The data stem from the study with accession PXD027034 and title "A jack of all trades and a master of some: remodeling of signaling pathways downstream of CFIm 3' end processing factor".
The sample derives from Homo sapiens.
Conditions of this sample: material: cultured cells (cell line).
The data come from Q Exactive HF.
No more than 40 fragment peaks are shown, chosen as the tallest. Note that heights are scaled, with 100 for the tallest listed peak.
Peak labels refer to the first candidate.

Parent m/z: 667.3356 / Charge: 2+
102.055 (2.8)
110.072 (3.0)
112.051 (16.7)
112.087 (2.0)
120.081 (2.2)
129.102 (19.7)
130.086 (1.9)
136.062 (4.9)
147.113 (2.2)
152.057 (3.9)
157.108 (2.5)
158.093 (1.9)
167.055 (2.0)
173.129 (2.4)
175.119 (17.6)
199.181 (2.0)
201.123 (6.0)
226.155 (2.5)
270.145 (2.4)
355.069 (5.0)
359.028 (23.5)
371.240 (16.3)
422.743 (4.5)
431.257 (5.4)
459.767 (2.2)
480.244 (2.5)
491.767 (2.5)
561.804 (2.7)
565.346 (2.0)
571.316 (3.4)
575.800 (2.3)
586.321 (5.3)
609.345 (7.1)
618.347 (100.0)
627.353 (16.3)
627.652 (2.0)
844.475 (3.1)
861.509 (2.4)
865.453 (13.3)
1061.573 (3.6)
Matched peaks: none made
Interpretation: no reliable match